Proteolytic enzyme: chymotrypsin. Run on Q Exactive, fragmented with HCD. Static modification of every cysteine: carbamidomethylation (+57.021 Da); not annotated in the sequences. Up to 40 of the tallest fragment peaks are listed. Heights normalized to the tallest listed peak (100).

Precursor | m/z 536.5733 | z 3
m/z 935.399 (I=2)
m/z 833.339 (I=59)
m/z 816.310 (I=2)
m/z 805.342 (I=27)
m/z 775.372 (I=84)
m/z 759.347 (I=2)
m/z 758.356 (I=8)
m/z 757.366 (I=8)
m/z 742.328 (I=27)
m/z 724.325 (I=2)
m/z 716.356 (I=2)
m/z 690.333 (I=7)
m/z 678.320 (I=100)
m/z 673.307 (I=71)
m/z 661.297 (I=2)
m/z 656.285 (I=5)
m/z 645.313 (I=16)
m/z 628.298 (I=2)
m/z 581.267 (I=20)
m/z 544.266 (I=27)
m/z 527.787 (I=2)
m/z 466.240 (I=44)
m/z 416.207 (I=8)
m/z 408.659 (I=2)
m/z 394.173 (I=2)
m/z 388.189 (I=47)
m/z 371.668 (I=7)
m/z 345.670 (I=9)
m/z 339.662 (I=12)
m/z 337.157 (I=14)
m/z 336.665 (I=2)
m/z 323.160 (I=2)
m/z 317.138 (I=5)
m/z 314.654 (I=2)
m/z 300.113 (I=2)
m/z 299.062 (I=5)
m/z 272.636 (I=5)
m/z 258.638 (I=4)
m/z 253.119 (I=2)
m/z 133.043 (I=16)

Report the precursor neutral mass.
Computed: 1606.698 Da. Method: (m/z − 1.00728) × 3.

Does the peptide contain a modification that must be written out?
No modifications to list.

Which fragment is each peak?
253.119 [y2]; 466.240 [y4]; 581.267 [y5]; 678.320 [y6]; 339.662 [y6 2+]; 775.372 [y7]; 388.189 [y7 2+]; 935.399 [y8]; 317.138 [b2]; 416.207 [b3]; 544.266 [b4]; 272.636 [b4 2+]; 673.307 [b5]; 337.157 [b5 2+]; 833.339 [b6]; 661.297 [y6-NH3]; 757.366 [y7-H2O]; 300.113 [b2-NH3]; 656.285 [b5-NH3]; 816.310 [b6-NH3]; 408.659 [b6-NH3 2+]; 133.043 [a1]; 645.313 [a5]; 805.342 [a6]

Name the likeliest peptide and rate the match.
CRVQECPPDGRSF (confidence 99%)

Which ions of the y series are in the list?
y2, y4, y5, y6, y7 and y8.

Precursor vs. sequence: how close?
The error is 0.0 ppm, given a calculated m/z of 536.5733.

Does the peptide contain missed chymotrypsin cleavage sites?
Missed sites: 0.